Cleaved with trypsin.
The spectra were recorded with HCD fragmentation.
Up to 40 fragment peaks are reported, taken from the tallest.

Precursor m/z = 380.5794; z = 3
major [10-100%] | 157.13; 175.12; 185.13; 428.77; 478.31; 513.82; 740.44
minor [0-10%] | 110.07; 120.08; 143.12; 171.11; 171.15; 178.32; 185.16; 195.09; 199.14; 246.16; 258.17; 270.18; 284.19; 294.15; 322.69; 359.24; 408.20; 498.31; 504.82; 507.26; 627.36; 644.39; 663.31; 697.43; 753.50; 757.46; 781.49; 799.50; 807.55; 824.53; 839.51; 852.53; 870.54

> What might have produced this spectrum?
LAVVIERLAR - firm

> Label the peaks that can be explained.
y1 +R 175.12, y2 +A 246.16, y3 +L 359.24, y4^2 +R 258.17, y5 +E 644.39, y5^2 322.69, y6 +I 757.46, y7^2 +V 428.77, y8^2 +V 478.31, y9^2 +A 513.82, b2 +LA 185.13, b3 +V 284.19, b7 781.49, y4-NH3 498.31, y5-NH3 627.36, y6-NH3 740.44, y7-NH3 839.51, y9-H2O^2 504.82, a2 157.13, a7 753.50, internal AV-CO 143.12, internal AV 171.11, internal VV-CO 171.15, internal VV 199.14, internal AVV 270.18

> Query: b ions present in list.
b2, b3 and b7.

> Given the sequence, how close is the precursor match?
Referenced to the computed m/z of 380.5802, the error is -2.0 ppm.